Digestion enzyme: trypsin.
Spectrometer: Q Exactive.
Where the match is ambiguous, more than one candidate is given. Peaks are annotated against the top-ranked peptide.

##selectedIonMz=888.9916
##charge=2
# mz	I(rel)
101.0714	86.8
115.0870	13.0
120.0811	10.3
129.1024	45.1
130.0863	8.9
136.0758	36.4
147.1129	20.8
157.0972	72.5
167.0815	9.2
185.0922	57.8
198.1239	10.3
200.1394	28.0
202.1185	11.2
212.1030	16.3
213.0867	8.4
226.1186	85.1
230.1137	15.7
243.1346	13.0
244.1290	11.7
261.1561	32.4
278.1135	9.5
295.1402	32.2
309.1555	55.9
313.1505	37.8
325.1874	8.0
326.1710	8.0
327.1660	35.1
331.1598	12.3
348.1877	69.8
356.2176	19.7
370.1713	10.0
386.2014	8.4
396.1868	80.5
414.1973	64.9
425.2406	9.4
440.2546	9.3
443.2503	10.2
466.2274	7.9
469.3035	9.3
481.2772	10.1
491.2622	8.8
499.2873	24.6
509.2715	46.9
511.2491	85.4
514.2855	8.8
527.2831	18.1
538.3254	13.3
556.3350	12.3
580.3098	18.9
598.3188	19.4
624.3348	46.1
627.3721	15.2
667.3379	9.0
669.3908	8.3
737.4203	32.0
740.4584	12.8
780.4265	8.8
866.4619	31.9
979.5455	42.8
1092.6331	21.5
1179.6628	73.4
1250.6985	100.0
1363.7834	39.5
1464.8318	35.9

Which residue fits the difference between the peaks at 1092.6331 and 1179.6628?
A difference of 87.0297 is observed; it matches serine (S), residue mass 87.0320.

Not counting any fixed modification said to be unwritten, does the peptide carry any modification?
Modifications to report: none.

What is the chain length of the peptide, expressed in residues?
Number of residues: 16.

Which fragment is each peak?
y1 147.1129; y2 261.1561; y3 348.1877; y4 511.2491; y5 624.3348; y6 737.4203; y7 866.4619; y8 979.5455; y9 1092.6331; y10 1179.6628; y11 1250.6985; y12 1363.7834; y13 1464.8318; b2 185.0922; b3 313.1505; b4 414.1973; b5 527.2831; b6 598.3188; y1-H2O 129.1024; y1-NH3 130.0863; y2-NH3 244.1290; y3-NH3 331.1598; b2-H2O 167.0815; b3-H2O 295.1402; b4-H2O 396.1868; b5-H2O 509.2715; b6-H2O 580.3098; b7-H2O 667.3379; b8-H2O 780.4265; a2 157.0972; a4 386.2014; a5 499.2873; int(PQ-CO) 198.1239; int(QT-CO) 202.1185; int(QT-H2O) 212.1030; int(PQ) 226.1186; int(QT) 230.1137; int(LE) 243.1346; int(PQT-H2O) 309.1555; int(PQT) 327.1660; int(LLE) 356.2176; int(SLLE) 443.2503; int(LLEL) 469.3035; Q immonium 101.0714; Y immonium 136.0758

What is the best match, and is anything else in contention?
SPQTLASLLELLYSNK
Reliability: near certain, 99%